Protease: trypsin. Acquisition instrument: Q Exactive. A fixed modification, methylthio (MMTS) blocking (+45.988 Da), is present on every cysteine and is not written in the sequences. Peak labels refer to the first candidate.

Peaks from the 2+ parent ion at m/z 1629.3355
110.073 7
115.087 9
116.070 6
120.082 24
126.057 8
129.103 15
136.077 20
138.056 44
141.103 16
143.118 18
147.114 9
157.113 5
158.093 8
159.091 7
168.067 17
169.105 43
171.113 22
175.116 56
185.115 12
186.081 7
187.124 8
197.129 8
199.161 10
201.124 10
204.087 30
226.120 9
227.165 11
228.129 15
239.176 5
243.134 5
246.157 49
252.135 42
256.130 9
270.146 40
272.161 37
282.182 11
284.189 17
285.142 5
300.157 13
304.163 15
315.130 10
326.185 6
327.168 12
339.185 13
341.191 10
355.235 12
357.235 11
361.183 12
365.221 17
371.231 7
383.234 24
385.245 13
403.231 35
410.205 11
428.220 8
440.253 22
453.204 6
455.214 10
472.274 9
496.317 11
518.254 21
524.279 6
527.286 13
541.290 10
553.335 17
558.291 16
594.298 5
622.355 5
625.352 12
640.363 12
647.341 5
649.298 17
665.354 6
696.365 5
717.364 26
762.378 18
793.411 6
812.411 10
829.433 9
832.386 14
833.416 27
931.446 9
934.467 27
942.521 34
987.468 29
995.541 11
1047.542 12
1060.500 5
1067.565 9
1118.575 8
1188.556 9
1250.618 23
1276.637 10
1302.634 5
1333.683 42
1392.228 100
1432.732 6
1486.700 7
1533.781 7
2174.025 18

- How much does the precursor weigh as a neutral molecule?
  The m/z less the proton mass (1.00728), all multiplied by 2, is 3256.656 Da.

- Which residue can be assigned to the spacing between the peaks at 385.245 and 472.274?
  The residue matching the gap of 87.029 is serine (S), residue mass 87.032.

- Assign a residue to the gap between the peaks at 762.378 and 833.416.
  The interval measures 71.038 and matches alanine (A), residue mass 71.037.

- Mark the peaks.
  {"175.116": "y1+", "1333.683": "y13+", "272.161": "b3+", "403.231": "y3+", "942.521": "b10+", "934.467": "y8+", "833.416": "y7+", "518.254": "y4+", "762.378": "y6+", "649.298": "y5+", "304.163": "y2+", "385.245": "b4+", "640.363": "b7-H2O+", "1047.542": "y9+", "995.541": "b11-H2O+", "1276.637": "y12+", "455.214": "int PVEE", "812.411": "b9-NH3+", "541.290": "b6-H2O+", "1067.565": "b12-NH3+", "472.274": "b5+", "829.433": "b9+", "158.093": "y1-NH3+", "1118.575": "y10+", "159.091": "immonium W", "1533.781": "y15+", "1432.732": "y14+"}

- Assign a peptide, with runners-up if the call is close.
  TGLISSVGNLAAPVEEWTVGGTALTALMDVER, probability 99%

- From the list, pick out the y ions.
  y1, y2, y3, y4, y5, y6, y7, y8, y9, y10, y12, y13, y14 and y15.

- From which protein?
  Pyrophosphate--fructose 6-phosphate 1-phosphotransferase subunit beta (PFP-BETA, P21343), residues 473 to 504.

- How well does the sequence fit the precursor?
  Using the theoretical m/z of 1629.3397, one obtains an error of -2.6 ppm.